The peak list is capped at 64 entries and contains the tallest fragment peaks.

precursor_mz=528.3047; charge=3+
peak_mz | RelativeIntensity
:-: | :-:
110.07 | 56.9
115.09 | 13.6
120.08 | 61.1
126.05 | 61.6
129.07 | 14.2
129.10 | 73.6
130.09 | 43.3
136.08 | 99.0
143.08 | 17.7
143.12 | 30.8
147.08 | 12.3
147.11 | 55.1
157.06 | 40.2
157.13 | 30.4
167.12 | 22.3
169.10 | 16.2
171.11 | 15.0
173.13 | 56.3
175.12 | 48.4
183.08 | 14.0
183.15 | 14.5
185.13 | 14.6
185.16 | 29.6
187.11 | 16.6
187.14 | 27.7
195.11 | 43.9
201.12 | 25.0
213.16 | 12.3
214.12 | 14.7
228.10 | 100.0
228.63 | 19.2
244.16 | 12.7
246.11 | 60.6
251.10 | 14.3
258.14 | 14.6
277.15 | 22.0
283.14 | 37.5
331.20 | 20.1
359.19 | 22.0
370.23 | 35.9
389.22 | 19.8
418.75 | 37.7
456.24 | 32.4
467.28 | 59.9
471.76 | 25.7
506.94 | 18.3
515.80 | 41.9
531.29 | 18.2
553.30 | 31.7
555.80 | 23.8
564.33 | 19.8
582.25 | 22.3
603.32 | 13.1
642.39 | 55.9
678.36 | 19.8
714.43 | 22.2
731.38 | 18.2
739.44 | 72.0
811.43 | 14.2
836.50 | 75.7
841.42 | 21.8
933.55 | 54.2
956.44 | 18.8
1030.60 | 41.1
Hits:
- SSAIPPPPPPPSALVR (99%)
Modified residues: none
Formula: C73H119N19O20
Matched intensity: 42%
Cleavages seen: 9 of 15
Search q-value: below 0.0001
Species: Sparus aurata
Observed mass: 1581.892 Da
Order not fixed by the main ion series: S1-A3, P11-V15
Marked peaks: 175.12: y1 | 642.39: y6 | 739.44: y7 | 370.23: y7++ | 836.50: y8 | 418.75: y8++ | 933.55: y9 | 467.28: y9++ | 1030.60: y10 | 515.80: y10++ | 564.33: y11++ | 246.11: b3 | 359.19: b4 | 456.24: b5 | 553.30: b6 | 157.06: b2-H2O | 228.10: b3-H2O | 147.08: a2 | 331.20: a4 | 389.22: PPPP internal

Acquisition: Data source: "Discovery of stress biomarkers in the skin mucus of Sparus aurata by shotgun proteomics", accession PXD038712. The sample was taken from Sparus aurata. Recorded for this sample: material: skin mucus; treatment: hypoxia. Protein cleavage by trypsin. Spectrometer: Q Exactive.